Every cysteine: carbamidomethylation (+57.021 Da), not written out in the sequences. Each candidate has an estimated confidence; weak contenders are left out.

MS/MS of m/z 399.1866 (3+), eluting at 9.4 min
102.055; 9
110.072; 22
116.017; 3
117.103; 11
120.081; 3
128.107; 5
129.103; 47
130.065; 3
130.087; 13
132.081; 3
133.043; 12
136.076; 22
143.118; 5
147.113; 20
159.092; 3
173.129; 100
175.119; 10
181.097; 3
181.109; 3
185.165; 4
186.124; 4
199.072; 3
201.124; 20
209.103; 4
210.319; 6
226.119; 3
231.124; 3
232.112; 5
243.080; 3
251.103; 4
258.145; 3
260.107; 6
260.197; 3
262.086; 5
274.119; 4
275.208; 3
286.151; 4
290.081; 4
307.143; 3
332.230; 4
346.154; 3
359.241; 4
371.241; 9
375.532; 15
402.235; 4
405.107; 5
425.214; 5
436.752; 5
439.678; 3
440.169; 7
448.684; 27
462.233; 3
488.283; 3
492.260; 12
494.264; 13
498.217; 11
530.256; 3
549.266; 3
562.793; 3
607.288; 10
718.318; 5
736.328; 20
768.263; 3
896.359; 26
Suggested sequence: SLVCEDCGKK 0.99
Modified residues: only the fixed ones
Elemental formula: C47H82N14O18S2
Calculated monoisotopic mass: 1194.5373 Da
Protein match: UBX domain-containing protein 1-A-like (LOC116294357, A0A6P8HQG7)
Residues: 112-121
Neutral mass: 1194.538 Da
Order taken from the database: S1-L2
Explained peaks: 102.055: E immonium, 129.103: y1-H2O, 130.087: y1-NH3, 133.043: C(cam) immonium, 147.113: y1, 173.129: a2, 186.124: int. GK, 201.124: b2, 232.112: int. VC-CO, 260.107: int. VC, 262.086: int. CE-CO, 275.208: y2, 290.081: int. CE, 332.230: y3, 346.154: int. CGK, 405.107: int. CED, 439.678: y7-H2O++, 440.169: y7-NH3++, 448.684: y7++, 492.260: y4, 498.217: y8++, 607.288: y5, 718.318: y6-H2O, 736.328: y6, 896.359: y7

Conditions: Sample organism: Actinia fragacea. The sample: extract: SDT buffer protein extract, trypsin digest. The protease here was trypsin. Instrument: Q Exactive HF (fragmentation by HCD).